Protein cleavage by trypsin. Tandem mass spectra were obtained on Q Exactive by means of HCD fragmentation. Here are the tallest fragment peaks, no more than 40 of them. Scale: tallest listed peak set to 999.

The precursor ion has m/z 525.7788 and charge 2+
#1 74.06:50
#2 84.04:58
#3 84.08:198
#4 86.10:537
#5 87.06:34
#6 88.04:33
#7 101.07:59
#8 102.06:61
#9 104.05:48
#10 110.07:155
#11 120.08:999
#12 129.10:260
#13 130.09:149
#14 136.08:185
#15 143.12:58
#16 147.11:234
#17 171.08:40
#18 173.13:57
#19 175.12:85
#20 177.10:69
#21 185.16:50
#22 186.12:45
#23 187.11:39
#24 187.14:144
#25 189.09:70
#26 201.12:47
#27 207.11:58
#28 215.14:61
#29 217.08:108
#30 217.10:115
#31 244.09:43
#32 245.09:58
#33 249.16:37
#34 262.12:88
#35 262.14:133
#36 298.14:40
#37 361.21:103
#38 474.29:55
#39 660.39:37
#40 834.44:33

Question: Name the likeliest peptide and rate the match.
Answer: FNESVIVDK (confidence 0.99)

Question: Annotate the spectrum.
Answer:
147.11	y1
262.14	y2
361.21	y3
474.29	y4
660.39	y6
262.12	b2
129.10	y1-H2O
130.09	y1-NH3
245.09	b2-NH3
187.11	internal SV
189.09	internal ES-CO
217.08	internal ES
244.09	internal NE
84.04	immonium E-H2O
84.08	immonium K-NH3
86.10	immonium L/I
87.06	immonium N
88.04	immonium D
102.06	immonium E
120.08	immonium F